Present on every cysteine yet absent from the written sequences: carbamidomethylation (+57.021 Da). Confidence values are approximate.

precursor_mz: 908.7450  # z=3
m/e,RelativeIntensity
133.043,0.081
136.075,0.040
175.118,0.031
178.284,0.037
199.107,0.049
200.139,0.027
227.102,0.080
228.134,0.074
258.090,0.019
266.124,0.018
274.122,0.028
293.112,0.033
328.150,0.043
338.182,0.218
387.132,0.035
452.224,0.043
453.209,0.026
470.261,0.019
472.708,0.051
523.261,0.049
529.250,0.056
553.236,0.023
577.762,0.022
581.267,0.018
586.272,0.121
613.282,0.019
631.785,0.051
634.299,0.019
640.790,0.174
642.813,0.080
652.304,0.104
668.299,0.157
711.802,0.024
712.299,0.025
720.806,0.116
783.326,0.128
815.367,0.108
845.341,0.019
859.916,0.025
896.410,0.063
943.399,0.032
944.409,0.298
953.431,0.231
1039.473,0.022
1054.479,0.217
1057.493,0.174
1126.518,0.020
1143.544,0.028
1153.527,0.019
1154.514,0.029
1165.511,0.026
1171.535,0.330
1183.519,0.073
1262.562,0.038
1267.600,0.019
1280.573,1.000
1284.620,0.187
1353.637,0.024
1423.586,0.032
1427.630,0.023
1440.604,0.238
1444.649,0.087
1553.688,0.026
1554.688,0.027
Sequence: VSHQAEYELNICPETGLDSQDYR [secure]
Modifications: only the fixed ones; Mass error: -0.1 ppm; Matched intensity: 97%; Cleavages seen: 19 of 22; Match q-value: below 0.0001; Species: Homo sapiens; Order taken from the database: V1-Q4
Labelled peaks: 133.043 Imm-C(cam), 136.075 Imm-Y, 175.118 y1, 199.107 internal PE-CO, 200.139 internal LN-CO, 227.102 internal PE, 228.134 internal LN, 258.090 internal CP, 266.124 internal HQ, 274.122 internal IC, 293.112 internal EY, 328.150 internal PET, 338.182 y2, 387.132 internal CPE, 452.224 b4, 453.209 y3, 470.261 internal ELNI, 472.708 b8++, 523.261 b5, 529.250 b9++, 577.762 b10-NH3++, 581.267 y4, 586.272 b10++, 613.282 internal PETGLD, 631.785 y11-H2O++, 634.299 b6-H2O, 640.790 y11++, 642.813 b11++, 652.304 b6, 668.299 y5, 711.802 y12-H2O++, 712.299 y12-NH3++, 720.806 y12++, 783.326 y6, 815.367 b7, 896.410 y7, 944.409 b8, 953.431 y8, 1039.473 b9-H2O, 1054.479 y9, 1057.493 b9, 1143.544 a10, 1153.527 b10-H2O, 1154.514 b10-NH3, 1165.511 y10-H2O, 1171.535 b10, 1183.519 y10, 1262.562 y11-H2O, 1267.600 b11-NH3, 1280.573 y11, 1284.620 b11, 1423.586 y12-NH3, 1427.630 b12-NH3, 1440.604 y12, 1444.649 b12, 1553.688 y13, 1554.688 y13 M+1

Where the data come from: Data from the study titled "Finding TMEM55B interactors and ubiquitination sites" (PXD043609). The sample material stems from Homo sapiens. Sample details: strain: U2OS; material: cells; genotype: overexpression of TMEM55B-GFP; extract: GFP immunoprecipitation, gel bands. Proteins were digested with trypsin. Mass spectrometer Orbitrap Fusion Lumos, fragmentation HCD.